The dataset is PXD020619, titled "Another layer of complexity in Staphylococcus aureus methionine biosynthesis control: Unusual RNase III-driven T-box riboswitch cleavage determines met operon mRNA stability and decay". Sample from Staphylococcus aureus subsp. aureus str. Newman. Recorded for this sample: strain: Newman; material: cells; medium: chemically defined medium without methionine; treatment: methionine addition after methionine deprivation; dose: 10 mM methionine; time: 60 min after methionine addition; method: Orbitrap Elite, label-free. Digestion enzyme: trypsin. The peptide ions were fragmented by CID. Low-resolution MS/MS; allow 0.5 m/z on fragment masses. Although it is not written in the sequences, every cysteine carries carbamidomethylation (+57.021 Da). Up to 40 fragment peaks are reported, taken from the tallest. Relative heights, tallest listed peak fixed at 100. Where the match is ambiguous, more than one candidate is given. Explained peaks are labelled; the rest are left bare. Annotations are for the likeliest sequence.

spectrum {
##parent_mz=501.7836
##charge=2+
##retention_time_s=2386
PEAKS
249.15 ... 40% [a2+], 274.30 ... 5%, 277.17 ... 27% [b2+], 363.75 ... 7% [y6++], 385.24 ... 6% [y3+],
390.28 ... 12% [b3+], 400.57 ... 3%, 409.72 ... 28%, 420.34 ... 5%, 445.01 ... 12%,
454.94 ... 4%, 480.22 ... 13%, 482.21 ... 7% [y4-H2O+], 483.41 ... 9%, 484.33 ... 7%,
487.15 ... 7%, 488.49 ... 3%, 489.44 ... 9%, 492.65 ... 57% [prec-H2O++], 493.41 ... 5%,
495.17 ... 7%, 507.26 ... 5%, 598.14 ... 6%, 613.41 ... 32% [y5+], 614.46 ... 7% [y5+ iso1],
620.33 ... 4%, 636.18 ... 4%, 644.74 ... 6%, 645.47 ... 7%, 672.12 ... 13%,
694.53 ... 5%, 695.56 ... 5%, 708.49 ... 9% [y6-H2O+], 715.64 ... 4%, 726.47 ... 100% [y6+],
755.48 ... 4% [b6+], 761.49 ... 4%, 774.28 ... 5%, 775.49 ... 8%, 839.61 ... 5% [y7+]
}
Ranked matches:
1. YLLIDHTK 0.99
Molecular formula: C47H75N11O13; Theoretical neutral mass: 1001.5546 Da; Bond coverage: 5 of 7; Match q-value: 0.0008; From protein: Lactose phosphotransferase system repressor (lacR, P67743); Position in protein: 205-212; Observed mass: 1001.553 Da; Residues whose order the peaks leave open: I4-D5, T7-K8